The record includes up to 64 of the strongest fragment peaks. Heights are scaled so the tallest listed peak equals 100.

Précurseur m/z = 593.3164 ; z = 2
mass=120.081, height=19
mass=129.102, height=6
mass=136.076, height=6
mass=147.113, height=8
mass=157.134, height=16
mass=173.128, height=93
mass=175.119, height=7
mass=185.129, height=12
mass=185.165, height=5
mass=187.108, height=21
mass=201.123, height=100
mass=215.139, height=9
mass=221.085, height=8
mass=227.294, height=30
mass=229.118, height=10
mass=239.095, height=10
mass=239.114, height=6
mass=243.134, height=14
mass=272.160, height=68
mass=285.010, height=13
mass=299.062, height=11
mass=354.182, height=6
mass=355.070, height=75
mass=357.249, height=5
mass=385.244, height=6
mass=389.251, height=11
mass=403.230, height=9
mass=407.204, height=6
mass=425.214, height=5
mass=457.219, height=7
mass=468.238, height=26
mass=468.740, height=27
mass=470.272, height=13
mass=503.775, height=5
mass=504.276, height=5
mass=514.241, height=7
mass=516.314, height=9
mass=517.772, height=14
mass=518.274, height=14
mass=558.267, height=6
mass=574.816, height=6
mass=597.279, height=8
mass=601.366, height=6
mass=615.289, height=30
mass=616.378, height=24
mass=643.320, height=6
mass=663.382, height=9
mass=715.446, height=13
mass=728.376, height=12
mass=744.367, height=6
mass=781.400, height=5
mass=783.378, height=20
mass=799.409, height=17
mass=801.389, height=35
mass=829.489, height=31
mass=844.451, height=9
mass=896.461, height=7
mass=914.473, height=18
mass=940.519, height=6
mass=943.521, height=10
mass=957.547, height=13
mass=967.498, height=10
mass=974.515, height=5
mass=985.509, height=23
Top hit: SLALGTFAHTPA
Conf.: 0.99
Calculated mass: 1184.6190 Da
Matched intensity: 47%
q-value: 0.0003
Source protein: Insulin-like growth factor-binding protein complex acid labile subunit (IGFALS, P35858)
Protein positions: 136-147
Protein's organism: Homo sapiens
Specificity: one end was not made by the enzyme
Peak annotations:
y2 +PA 187.11
y4 +HT 425.21
y6 +FA 643.32
y7 +T 744.37
y8 +G 801.39
y9 +L 914.47
y10 +A 985.51
b2 +SL 201.12
b3 +A 272.16
b4 +L 385.24
y4-H2O 407.20
y8-H2O 783.38
y9-H2O 896.46
y10-H2O 967.50
a2 173.13
a4 357.25
int. LA-CO 157.13
int. LA 185.13
int. HT 239.11
int. TFAH 457.22
immonium F 120.08

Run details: Origin (species): Homo sapiens. Tissue was pulverised and extracted in RIPA buffer. EVs were isolated by collagenase digestion, size exclusion chromatography and density gradient ultracentrifugation. Digestion used the PreOmics iST kit (Lys-C/trypsin). Label-free LC-MS/MS was run on an Orbitrap Exploris 480. Protease used: trypsin. Precursors were fragmented using HCD; instrument: Orbitrap Exploris 480.